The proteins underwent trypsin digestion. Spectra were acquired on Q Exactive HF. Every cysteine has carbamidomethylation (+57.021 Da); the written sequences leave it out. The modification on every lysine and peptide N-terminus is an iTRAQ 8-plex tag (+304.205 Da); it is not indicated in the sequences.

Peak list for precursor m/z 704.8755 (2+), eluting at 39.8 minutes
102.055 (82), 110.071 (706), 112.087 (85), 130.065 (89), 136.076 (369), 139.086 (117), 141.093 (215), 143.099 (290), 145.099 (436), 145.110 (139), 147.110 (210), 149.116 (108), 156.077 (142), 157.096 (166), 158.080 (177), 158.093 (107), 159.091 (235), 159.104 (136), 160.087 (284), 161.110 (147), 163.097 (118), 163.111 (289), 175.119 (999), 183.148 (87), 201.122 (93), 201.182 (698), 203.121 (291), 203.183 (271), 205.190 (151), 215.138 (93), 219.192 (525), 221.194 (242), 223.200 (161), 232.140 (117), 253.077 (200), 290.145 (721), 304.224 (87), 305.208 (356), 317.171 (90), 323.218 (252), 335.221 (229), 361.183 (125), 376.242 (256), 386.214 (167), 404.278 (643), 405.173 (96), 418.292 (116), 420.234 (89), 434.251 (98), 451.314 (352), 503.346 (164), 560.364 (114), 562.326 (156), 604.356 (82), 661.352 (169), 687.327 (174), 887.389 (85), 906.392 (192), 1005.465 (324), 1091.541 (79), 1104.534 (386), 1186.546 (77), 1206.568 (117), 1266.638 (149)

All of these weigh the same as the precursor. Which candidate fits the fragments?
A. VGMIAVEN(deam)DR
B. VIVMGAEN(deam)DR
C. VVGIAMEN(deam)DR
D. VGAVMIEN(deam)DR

(C)

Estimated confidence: 99%
Fragment annotation: 175.119 [y1]; 290.145 [y2]; 404.278 [b1]; 1005.465 [y9]; 906.392 [y8]; 503.346 [b2]; 560.364 [b3]; 158.093 [y1-NH3]; 405.173 [y3]; 112.087 [immonium R-NH3]; 102.055 [immonium E]